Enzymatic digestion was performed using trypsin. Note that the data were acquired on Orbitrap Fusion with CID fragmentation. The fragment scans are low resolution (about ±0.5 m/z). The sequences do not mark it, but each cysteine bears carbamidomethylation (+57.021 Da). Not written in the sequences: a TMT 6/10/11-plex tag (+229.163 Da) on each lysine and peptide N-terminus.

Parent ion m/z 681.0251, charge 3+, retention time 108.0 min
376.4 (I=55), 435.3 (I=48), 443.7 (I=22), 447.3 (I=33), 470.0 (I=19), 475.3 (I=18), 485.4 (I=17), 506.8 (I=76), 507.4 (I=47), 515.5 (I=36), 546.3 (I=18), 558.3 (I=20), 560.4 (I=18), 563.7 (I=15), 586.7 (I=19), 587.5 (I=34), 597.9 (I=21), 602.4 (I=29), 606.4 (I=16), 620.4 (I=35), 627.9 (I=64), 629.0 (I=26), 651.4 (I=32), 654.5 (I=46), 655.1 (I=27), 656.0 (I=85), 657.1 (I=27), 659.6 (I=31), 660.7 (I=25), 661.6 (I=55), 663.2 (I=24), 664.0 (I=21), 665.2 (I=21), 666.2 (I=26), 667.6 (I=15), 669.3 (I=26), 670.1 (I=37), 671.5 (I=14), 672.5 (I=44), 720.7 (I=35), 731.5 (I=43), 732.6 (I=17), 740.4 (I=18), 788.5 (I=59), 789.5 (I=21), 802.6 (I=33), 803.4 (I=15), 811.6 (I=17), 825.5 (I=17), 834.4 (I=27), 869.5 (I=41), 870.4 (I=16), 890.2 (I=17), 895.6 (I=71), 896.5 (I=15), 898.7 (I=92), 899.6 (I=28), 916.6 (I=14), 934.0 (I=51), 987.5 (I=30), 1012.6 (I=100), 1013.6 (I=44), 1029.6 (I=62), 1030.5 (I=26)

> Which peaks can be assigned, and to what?
602.4 (y5), 731.5 (y6), 802.6 (y7), 1012.6 (y9), 506.8 (y9^2+), 651.4 (y11^2+), 485.4 (b3), 869.5 (b7), 1029.6 (b8), 515.5 (b8^2+), 620.4 (b10^2+), 656.0 (b11^2+), 720.7 (b12^2+), 898.7 (b15^2+), 934.0 (b16^2+), 732.6 (y6 isotope), 803.4 (y7 isotope), 870.4 (b7 isotope), 1013.6 (y9 isotope), 1030.5 (b8 isotope)

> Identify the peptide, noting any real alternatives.
1. ALAPSAECPIAEENLAR | 0.99

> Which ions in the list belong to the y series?
y5, y6, y7, y9 and y11.

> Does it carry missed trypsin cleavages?
None.